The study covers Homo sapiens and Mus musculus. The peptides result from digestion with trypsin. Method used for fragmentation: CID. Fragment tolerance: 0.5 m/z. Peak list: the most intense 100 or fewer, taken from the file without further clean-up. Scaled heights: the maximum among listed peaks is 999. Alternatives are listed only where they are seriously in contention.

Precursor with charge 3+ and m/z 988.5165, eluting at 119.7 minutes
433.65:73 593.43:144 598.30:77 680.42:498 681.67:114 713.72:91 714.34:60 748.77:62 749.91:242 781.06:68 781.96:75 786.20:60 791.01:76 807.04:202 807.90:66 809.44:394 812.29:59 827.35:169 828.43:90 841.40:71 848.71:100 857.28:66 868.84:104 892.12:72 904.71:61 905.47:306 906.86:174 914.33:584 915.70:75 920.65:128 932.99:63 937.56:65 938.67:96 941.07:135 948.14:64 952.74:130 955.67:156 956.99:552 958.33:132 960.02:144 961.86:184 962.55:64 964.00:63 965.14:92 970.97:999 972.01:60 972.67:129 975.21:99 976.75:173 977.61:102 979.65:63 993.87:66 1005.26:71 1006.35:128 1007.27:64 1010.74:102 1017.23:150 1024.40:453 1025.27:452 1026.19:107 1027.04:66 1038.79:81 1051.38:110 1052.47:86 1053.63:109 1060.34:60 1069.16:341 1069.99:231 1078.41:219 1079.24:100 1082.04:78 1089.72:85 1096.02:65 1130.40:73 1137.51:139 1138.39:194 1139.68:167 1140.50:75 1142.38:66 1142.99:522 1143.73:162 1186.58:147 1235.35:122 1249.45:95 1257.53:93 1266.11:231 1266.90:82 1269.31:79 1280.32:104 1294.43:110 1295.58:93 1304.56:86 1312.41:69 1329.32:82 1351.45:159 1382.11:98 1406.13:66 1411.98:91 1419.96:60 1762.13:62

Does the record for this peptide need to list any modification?
Affirmative: a TMT 6/10/11-plex tag on the N-terminus, carbamidomethylation on C20 and a TMT 6/10/11-plex tag on K22.

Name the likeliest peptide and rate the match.
(+229.16)-SHLIFPQPNYADTLISQESC(+57.02)GK(+229.16)
Probability correct: 99%

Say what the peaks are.
593.43 -> y3, 809.44 -> y5, 937.56 -> y6, 1024.40 -> y7, 1137.51 -> y8, 1351.45 -> y10, 1069.16 -> y17^2, 827.35 -> b5, 807.04 -> b12^2, 857.28 -> b13^2, 914.33 -> b14^2, 970.97 -> b15^2, 1078.41 -> b17^2, 1186.58 -> b19^2, 1266.11 -> b20^2, 1006.35 -> y7-H2O, 680.42 -> y4 or b4, 905.47 -> b14-H2O^2 or b14-NH3^2, 1142.99 -> y18^2 or b18^2, 828.43 -> b5 M+1, 1007.27 -> y7-H2O M+1

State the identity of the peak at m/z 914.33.
mz=914.33; ion=b14^2; description=the first 14 residues (SHLIFPQPNYADTL), charge 2+

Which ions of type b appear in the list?
b5, b12, b13, b14, b15, b17, b19 and b20.